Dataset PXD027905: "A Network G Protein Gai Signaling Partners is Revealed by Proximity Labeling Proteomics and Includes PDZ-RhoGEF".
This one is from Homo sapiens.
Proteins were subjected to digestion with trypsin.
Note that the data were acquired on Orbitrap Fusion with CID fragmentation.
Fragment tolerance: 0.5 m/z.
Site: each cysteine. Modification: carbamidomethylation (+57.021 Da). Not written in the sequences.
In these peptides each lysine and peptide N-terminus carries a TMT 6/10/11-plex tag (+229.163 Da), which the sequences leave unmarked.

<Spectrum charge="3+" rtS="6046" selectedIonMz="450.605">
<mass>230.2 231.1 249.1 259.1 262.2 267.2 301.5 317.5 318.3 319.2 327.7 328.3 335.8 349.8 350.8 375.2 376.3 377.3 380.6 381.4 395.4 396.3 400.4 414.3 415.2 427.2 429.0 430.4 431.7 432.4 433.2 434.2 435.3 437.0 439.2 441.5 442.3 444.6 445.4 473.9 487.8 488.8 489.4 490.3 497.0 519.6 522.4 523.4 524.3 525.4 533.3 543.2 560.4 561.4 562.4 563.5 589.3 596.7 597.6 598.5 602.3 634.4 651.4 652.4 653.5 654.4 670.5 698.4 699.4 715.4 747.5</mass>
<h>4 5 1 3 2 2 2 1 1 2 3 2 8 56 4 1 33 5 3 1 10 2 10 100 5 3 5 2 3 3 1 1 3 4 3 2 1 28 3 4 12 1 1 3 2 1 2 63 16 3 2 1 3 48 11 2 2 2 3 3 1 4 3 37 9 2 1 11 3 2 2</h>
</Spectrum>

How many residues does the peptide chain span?
Length: 7 residues.

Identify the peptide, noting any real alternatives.
LFAHEFK 0.95

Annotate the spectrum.
| m/z | ion |
|---|---|
| 414.3 | b(5)^2 |
| 523.4 | y(2) |
| 349.8 | b(4)^2 |
| 561.4 | b(3) |
| 652.4 | y(3) |
| 376.3 | y(1) |
| 444.6 | p-18^3 |
| 524.3 | y(2) iso1 |
| 487.8 | b(6)^2 |
| 562.4 | b(3) iso1 |
| 698.4 | b(4) |
| 395.4 | y(4)^2 |
| 653.5 | y(3) iso1 |
| 377.3 | y(1) iso1 |
| 699.4 | b(4) iso1 |
| 490.3 | b(2) |